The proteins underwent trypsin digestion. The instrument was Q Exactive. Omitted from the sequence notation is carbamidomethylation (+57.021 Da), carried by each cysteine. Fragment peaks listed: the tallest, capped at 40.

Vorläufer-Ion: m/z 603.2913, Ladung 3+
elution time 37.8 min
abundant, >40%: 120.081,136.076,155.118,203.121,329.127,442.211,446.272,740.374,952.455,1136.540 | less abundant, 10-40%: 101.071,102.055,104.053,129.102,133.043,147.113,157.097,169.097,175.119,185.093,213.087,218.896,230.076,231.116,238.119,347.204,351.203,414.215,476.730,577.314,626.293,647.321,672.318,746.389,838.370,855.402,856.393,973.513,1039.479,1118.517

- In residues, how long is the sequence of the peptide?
  Peptide length = 16 residues.

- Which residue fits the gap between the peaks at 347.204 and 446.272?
  The step is 99.068; valine (V) has residue mass 99.068 and matches it.

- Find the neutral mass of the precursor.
  The value is 1806.852 Da, the product of (m/z − 1.00728) and 3.

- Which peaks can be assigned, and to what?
  M immonium	104.053
C(cam) immonium	133.043
Y immonium	136.076
internal PS-CO	157.097
internal PA	169.097
y1	175.119
internal PS	185.093
a2	203.121
internal PD	213.087
b2	231.116
internal PAC	329.127
y3	347.204
internal PACL	442.211
y4	446.272
y8++	476.730
y5	577.314
internal PACLPS	626.293
b6	672.318
y6	740.374
y7-NH3	838.370
y7	855.402
y8	952.455
y9	1039.479
y10	1136.540

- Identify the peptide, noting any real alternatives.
  VMPACLPSPDYMVTAR, almost certain

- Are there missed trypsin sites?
  None present.